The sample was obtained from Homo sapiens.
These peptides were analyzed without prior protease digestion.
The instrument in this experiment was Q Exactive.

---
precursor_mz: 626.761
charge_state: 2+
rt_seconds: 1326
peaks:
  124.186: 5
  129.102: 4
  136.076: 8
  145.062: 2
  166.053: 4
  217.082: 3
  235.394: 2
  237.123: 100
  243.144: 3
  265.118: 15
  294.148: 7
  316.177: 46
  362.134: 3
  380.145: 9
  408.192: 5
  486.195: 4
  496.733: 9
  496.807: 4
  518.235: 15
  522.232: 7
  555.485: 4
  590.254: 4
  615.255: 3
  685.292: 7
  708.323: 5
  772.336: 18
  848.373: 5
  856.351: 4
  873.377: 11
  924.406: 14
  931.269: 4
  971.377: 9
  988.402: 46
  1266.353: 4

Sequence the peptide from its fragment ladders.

Precursor m/z 626.761, charge 2+, neutral mass 1251.507 Da.

y ladder, read from the C-terminal end, beginning with water plus a proton (19.018):
y1 166.053: +147.035 = M(+15.99)
y2 294.148: +128.095 = K
y3 408.192: +114.044 = N
y4 522.232: +114.040 = N
y5 685.292: +163.060 = Y
y6 772.336: +87.044 = S
y7 873.377: +101.041 = T
y8 988.402: +115.025 = D
The last y ion falls 264.11 short of MH+, which corresponds to a gap (could be T + Y, in either order)

Take a proton (1.007) as the start and read the b series from the N-terminus:
b2 265.118: +264.111 = a gap (could be T + Y, in either order)
b3 380.145: +115.027 = D

What the steps support is [gap 264.111]DTSYNNKM[+15.9949]; they leave the rest open.

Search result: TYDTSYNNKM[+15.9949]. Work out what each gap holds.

The gap of 264.111 is TY, calculated 264.111.
Whole peptide: calculated 1251.508 Da, measured 1251.507.

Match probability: 0.99
Labelled peaks: imm(Y) 136.08 | y1 166.05 | int(DT) 217.08 | a2 237.12 | int(NK) 243.14 | b2 265.12 | y2 294.15 | b3-H2O 362.13 | b3 380.15 | y3 408.19 | y8-NH3++ 486.20 | y4 522.23 | y5 685.29 | y6 772.34 | y7-NH3 856.35 | y7 873.38 | y8-CH4SO 924.41 | y8-NH3 971.38 | y8 988.40